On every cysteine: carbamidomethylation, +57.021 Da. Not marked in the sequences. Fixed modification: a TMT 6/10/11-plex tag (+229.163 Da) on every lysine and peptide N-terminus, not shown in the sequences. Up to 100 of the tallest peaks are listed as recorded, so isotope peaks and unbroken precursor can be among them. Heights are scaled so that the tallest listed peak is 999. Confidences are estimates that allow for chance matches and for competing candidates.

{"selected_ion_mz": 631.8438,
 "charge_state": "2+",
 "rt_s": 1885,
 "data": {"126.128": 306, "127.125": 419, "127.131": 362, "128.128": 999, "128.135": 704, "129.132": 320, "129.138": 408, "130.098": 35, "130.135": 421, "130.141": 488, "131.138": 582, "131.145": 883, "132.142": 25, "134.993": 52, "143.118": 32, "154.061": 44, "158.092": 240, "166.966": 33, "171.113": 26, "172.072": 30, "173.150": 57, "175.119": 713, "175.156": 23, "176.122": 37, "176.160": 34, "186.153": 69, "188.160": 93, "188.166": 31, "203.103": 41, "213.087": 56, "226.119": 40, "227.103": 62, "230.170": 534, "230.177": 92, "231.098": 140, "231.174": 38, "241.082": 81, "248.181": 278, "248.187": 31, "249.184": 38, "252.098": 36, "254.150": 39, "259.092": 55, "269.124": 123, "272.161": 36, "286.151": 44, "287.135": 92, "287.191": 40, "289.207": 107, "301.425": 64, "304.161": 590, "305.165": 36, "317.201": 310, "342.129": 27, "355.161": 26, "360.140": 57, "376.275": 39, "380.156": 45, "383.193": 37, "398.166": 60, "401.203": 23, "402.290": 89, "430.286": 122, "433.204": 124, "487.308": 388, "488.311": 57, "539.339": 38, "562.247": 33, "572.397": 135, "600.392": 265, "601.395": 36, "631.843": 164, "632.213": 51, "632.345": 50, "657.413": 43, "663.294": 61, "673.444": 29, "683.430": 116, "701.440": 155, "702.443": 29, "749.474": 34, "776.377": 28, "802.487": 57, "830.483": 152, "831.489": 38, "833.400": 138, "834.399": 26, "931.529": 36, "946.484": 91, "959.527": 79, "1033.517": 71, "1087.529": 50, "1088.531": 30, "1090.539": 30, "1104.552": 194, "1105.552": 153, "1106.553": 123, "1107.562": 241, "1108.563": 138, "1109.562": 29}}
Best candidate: SLGITEEER, probability 70% or other, probability 30%
Fragment matches: reporter ion 126.13 | reporter ion 127.13 | reporter ion 127.13 | reporter ion 128.13 | reporter ion 128.14 | reporter ion 129.13 | reporter ion 129.14 | reporter ion 130.14 | reporter ion 130.14 | reporter ion 131.14 | reporter ion 131.15 | reporter ion 13C 132.14 | int LG-CO 143.12 | y1-NH3 158.09 | int LG 171.11 | y1 175.12 | y1 13C 176.12 | int TE-CO 203.10 | int TE-H2O 213.09 | whole tag 230.17 | int TE 231.10 | whole tag 13C 231.17 | int EE-H2O 241.08 | int GIT-H2O 254.15 | int EE 259.09 | int GIT 272.16 | y2-H2O 286.15 | y2-NH3 287.14 | a1 289.21 | y2 304.16 | y2 13C 305.17 | b1 317.20 | int TEE-H2O 342.13 | int TEE 360.14 | int GITE 401.20 | a2 402.29 | b2 430.29 | y3 433.20 | b3 487.31 | b3 13C 488.31 | y4 562.25 | a4 572.40 | b4 600.39 | b4 13C 601.40 | prec++ 631.84 | prec++ 13C 632.35 | y5 663.29 | a5 673.44 | b5-H2O 683.43 | b5 701.44 | b5 13C 702.44 | y6 776.38 | a6 802.49 | b6 830.48 | b6 13C 831.49 | y7 833.40 | y7 13C 834.40 | a7 931.53 | y8 946.48 | b7 959.53

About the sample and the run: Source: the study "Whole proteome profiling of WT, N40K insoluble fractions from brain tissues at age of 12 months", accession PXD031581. The origin of the sample is Mus musculus. Hippocampus extracted with RIPA; insoluble pellet in 8 M urea/2% SDS, in-gel digestion, TMT labeling, basic pH RP-HPLC into 80 fractions, 2.5 h C18 nanoLC gradient, Q Exactive HF data-dependent MS/MS. Experimental condition: run type: fraction series; material: hippocampus; time: 12 months of age; extract: RIPA-insoluble fraction (8 M urea, 2% SDS); tmt mix: wild type and N40K transgenic; fraction: 28. The digestion used trypsin. Fragment spectra were generated by HCD and measured on Q Exactive HF.